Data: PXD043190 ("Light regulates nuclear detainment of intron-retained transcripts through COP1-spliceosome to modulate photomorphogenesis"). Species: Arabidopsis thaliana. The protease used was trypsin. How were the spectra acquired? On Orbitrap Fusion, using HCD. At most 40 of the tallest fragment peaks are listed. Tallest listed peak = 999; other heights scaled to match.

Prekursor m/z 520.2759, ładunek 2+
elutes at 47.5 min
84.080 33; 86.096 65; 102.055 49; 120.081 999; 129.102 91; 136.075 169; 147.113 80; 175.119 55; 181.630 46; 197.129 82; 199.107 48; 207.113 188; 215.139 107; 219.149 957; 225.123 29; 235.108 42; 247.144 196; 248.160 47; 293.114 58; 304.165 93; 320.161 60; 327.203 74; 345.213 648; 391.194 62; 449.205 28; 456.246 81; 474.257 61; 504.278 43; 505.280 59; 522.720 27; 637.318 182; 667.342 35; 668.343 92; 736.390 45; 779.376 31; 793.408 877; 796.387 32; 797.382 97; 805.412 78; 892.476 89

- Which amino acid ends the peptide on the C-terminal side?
  K, that is, lysine.

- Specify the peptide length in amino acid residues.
  It has 9 residues.

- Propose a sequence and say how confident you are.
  {"FVGVYEPTK": "99%"}

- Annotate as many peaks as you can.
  [(147.113, "y1"), (248.160, "y2"), (345.213, "y3"), (474.257, "y4"), (637.318, "y5"), (736.390, "y6"), (793.408, "y7"), (892.476, "y8"), (247.144, "b2"), (304.165, "b3"), (129.102, "y1-H2O"), (327.203, "y3-H2O"), (456.246, "y4-H2O"), (219.149, "a2"), (199.107, "internal-PT"), (293.114, "internal-YE"), (320.161, "internal-GVY"), (449.205, "internal-GVYE"), (84.080, "immonium K-NH3"), (102.055, "immonium E"), (120.081, "immonium F"), (136.075, "immonium Y")]